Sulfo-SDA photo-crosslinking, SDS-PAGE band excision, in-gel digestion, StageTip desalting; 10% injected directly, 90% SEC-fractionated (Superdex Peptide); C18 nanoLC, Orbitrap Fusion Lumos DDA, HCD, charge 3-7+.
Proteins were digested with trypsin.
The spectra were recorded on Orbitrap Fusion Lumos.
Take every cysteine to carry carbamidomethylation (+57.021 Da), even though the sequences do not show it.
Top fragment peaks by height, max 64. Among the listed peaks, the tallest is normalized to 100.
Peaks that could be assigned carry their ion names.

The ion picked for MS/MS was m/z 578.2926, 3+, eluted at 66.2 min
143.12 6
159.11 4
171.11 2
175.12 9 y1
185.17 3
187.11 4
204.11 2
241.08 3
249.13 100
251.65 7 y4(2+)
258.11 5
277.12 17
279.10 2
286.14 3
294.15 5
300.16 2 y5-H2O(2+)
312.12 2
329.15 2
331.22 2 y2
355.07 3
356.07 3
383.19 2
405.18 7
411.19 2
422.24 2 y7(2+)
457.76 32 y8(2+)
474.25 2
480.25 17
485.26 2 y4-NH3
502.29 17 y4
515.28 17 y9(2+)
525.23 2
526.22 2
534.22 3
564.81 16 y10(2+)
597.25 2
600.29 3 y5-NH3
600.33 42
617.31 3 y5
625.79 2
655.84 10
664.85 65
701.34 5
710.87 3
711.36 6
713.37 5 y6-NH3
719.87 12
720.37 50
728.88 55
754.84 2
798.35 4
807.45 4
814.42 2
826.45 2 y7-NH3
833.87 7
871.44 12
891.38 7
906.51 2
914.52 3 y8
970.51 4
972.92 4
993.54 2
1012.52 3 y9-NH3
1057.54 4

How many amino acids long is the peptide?
15 amino acid residues.

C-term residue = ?
It is arginine (R).

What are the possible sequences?
M[+15.9949]LQESVDALLDNGRR, firm, 99%

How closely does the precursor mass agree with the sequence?
The expected m/z is 578.2931, making the error -0.8 ppm.

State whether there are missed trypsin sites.
Number missed: 1, directly after R14.

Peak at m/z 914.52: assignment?
The identity of the m/z 914.52 peak is y8: the last 8 residues (ALLDNGRR), charge 1+.